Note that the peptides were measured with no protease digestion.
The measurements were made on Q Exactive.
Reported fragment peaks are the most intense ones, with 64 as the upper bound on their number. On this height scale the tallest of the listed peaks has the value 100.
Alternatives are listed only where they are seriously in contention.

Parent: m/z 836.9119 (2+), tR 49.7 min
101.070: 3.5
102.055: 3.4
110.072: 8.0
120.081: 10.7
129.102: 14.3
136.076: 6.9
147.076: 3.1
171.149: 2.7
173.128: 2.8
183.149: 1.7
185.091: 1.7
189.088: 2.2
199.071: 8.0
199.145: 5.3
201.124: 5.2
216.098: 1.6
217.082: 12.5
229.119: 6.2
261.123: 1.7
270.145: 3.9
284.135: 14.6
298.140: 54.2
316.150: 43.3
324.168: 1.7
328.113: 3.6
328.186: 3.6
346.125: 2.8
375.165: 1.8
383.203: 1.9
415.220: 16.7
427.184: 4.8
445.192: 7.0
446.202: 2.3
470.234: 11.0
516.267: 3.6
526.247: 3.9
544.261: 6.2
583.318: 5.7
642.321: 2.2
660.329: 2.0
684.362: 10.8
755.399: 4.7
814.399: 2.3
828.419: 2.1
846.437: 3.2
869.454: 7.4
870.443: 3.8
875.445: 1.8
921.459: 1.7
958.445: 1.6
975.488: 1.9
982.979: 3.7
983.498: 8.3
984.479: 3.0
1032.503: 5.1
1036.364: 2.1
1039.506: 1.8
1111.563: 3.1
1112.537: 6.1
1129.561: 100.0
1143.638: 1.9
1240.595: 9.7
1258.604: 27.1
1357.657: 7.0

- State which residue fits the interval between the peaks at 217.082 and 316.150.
  Measured gap 99.068 versus residue mass 99.068: a match to valine (V).

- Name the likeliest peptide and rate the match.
  DTVVEPYNATLSVHQ [0.99]

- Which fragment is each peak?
  immonium Q	101.070
immonium E	102.055
immonium H	110.072
immonium Y	136.076
y1	147.076
internal VV-CO	171.149
internal TV-CO	173.128
a2	189.088
b2-H2O	199.071
internal VV	199.145
internal TV	201.124
b2	217.082
internal VE	229.119
internal PY	261.123
y2	284.135
b3-H2O	298.140
b3	316.150
internal SVH	324.168
internal VVE	328.186
internal PYN	375.165
y3	383.203
b4	415.220
internal PYNA	446.202
y4	470.234
a5	516.267
b5-H2O	526.247
b5	544.261
y5	583.318
y6	684.362
y7	755.399
y8	869.454
y9	1032.503
y10-H2O	1111.563
y10-NH3	1112.537
y10	1129.561
y11-H2O	1240.595
y11	1258.604
y12	1357.657

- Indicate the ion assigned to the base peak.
  The ion y10 accounts for m/z 1129.561: the last 10 residues (PYNATLSVHQ), charge 1+.

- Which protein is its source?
  Tubulin beta-4A chain (Tubb4a, Q9D6F9), residues 177 to 191; the same sequence is also encoded elsewhere (other genes: 5).